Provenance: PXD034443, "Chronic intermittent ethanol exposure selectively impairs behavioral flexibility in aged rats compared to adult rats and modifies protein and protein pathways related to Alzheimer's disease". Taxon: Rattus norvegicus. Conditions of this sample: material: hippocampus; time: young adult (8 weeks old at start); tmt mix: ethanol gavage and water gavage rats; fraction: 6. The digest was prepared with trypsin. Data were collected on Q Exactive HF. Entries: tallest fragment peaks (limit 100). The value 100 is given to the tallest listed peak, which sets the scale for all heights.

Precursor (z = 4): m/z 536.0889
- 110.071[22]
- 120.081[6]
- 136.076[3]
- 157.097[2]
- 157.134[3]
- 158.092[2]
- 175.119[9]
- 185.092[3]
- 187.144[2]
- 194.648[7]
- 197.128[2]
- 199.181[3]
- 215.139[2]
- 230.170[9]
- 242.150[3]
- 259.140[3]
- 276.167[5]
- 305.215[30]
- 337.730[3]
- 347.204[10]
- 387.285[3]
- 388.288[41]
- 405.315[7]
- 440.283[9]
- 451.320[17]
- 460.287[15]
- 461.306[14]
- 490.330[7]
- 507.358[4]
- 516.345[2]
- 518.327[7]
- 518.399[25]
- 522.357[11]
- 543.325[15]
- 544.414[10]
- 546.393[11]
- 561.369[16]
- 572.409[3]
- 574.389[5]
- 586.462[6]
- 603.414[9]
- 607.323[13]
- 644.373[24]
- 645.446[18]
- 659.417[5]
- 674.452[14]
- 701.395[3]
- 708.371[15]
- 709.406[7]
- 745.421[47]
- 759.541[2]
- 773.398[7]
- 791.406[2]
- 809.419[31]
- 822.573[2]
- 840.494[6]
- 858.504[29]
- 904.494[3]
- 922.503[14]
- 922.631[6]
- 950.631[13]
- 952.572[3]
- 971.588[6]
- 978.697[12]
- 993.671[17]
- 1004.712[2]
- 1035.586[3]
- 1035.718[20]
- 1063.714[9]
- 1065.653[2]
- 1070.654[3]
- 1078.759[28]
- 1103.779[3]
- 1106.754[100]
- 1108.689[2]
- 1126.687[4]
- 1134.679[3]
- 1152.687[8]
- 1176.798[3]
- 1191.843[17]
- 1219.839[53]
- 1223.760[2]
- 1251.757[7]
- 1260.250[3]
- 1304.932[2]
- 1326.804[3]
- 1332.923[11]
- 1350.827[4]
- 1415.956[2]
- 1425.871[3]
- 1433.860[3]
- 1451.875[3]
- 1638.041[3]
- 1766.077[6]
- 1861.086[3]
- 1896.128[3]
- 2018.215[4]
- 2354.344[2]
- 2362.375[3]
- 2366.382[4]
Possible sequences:
#1 K(tmtpro)LK(tmtpro)GAILTTM(ox)LATR [very high, 98%]
PTMs: a TMTpro tag on K1, a TMTpro tag on K3 and oxidation on M10; Theoretical neutral mass: 2140.3263 Da; Mass error: +0.1 ppm; Explained intensity: 61%; Observed mass: 2140.326 Da
Fragment assignments: b5 = 1106.75; b6 = 1219.84; y7-CH4SO = 745.42; y7 = 809.42; intact tag = 305.22; y8-CH4SO = 858.50; a5 = 1078.76; a2 = 518.40; y6-CH4SO = 644.37; b4 = 1035.72; a6 = 1191.84; internal K(tmtpro)GA = 561.37; y6 = 708.37; y5-CH4SO = 543.33; y4 = 460.29; y8 = 922.50; internal LK(tmtpro)GA = 674.45; y5 = 607.32; b3 = 978.70; b2 = 546.39; b7 = 1332.92; y3 = 347.20; y1 = 175.12; internal LK(tmtpro)G = 603.41; a1 = 405.32; y9-CH4SO = 971.59; y2 = 276.17; y2-NH3 = 259.14; y8-H2O = 904.49; internal GAI = 242.15; y9 = 1035.59; b8-H2O = 1415.96; y1-NH3 = 158.09; y7-H2O = 791.41; a7 = 1304.93